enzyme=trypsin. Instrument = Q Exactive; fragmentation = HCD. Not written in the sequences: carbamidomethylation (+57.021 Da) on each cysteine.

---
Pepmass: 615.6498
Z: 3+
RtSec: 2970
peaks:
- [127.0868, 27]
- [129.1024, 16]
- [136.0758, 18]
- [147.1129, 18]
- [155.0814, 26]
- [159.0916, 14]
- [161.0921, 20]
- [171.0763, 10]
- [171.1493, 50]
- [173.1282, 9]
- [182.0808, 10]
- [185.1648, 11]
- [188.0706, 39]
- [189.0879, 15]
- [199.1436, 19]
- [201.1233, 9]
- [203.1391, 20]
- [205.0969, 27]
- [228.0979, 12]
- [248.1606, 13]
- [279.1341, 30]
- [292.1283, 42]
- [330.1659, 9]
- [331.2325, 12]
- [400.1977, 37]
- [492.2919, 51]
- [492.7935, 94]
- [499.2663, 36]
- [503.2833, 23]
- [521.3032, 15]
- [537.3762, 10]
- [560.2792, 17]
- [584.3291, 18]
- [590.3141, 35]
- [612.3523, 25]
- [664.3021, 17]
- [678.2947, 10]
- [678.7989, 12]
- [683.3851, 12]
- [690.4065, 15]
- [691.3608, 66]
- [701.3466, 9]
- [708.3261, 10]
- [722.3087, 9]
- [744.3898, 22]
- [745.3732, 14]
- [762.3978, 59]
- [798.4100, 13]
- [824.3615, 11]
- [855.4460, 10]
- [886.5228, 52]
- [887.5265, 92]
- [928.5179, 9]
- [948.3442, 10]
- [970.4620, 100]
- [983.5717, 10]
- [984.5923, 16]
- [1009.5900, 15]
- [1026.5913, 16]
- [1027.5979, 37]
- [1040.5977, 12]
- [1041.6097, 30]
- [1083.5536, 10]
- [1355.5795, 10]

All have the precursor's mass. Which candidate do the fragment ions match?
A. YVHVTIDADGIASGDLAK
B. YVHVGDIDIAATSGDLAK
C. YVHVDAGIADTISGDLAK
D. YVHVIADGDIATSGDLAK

D, i.e. YVHVIADGDIATSGDLAK. b and y ions matched in the spectrum: 6 for A, 9 for B, 7 for C and 14 for D.

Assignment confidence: 99%
Marked peaks:
970.4620 → b(9)
691.3608 → y(7)
762.3978 → y(8)
400.1977 → b(3)
499.2663 → b(4)
590.3141 → y(6)
612.3523 → b(5)
503.2833 → y(5)
744.3898 → y(8)-H2O
136.0758 → imm. Y
147.1129 → y(1)
129.1024 → y(1)-H2O
745.3732 → y(8)-NH3
798.4100 → b(7)
683.3851 → b(6)
331.2325 → y(3)
855.4460 → b(8)
1083.5536 → b(10)
201.1233 → y(2)-NH3